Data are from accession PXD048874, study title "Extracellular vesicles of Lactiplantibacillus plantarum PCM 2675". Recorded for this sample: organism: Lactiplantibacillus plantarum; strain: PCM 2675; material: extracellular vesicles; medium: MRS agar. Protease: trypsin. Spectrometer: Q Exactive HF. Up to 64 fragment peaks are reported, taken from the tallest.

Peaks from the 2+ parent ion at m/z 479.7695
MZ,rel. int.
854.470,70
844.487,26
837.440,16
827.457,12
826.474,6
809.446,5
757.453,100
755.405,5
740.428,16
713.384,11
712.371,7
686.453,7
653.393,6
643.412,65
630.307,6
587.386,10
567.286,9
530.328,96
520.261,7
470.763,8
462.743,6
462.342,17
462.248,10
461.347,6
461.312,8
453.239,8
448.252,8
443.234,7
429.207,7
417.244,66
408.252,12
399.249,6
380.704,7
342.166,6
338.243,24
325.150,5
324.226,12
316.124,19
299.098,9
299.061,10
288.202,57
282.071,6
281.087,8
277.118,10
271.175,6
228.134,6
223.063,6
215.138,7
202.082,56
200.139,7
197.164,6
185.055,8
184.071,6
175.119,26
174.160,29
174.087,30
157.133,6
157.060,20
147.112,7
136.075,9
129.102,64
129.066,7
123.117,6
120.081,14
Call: NSNIELLR, high, 95%
Elemental formula: C40H71N13O14; Calculated monoisotopic mass: 957.5243 Da; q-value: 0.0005; From protein: Acyltransferase (D6U18_02405, A0ABD7IUN2); Residues: 6-13
Peaks accounted for:
757.453	y6+
530.328	y4+
643.412	y5+
288.202	y2+
202.082	b2+
174.087	a2+
175.119	y1+
844.487	y7+
316.124	b3+
740.428	y6-NH3+
827.457	y7-NH3+
299.098	b3-NH3+
470.763	parent-H2O++
185.055	b2-NH3+
200.139	int. NI-CO
429.207	b4+
271.175	y2-NH3+
228.134	int. NI
826.474	y7-H2O+
184.071	b2-H2O+